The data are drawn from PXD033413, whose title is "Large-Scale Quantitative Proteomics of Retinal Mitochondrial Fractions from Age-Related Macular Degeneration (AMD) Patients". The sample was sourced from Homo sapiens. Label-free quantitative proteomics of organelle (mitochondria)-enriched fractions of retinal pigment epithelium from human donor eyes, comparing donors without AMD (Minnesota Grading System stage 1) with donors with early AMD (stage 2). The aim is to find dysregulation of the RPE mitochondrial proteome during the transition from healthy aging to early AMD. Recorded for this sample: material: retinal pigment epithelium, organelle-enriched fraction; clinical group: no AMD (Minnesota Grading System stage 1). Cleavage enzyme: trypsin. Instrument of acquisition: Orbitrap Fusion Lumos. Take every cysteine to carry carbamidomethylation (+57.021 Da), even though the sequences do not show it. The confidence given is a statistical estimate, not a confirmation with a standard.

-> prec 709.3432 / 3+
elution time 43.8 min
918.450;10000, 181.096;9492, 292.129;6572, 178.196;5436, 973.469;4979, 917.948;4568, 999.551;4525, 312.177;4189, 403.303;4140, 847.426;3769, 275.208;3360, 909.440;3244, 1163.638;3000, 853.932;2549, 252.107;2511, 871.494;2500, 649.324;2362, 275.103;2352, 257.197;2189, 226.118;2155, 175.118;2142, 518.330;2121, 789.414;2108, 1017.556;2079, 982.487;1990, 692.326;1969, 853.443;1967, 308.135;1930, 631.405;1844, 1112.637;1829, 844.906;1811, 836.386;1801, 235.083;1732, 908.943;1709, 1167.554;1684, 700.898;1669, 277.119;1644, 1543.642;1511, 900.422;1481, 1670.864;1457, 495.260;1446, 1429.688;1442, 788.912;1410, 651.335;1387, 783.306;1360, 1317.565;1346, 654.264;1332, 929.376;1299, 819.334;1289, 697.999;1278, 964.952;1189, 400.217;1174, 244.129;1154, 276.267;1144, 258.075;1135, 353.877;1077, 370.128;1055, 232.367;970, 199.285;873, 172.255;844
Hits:
* YQEEFEHFQQELDKKK: 99%
Modifications: none
Chemical formula: C96H140N24O31
Calculated mass: 2125.0116 Da
Intensity explained: 45%
Bond coverage: 8 of 15
Protein match: Protein ERGIC-53 (LMAN1, P49257)
Protein positions: 289-304
Species: Homo sapiens
Stretches of unproven order: Y1-Q2, F5-H7, F8-E11
Assignments: 918.450 = y14++ iso1; 292.129 = b2; 973.469 = y15-NH3++; 917.948 = y14++; 999.551 = y8-NH3; 403.303 = y3; 275.208 = y2; 909.440 = y14-NH3++; 1163.638 = y9; 871.494 = y7-NH3; 275.103 = b2-NH3; 257.197 = y2-H2O; 518.330 = y4; 789.414 = y12++ iso1; 853.443 = y13++; 631.405 = y5; 844.906 = y13-NH3++; 908.943 = y14-H2O++; 788.912 = y12++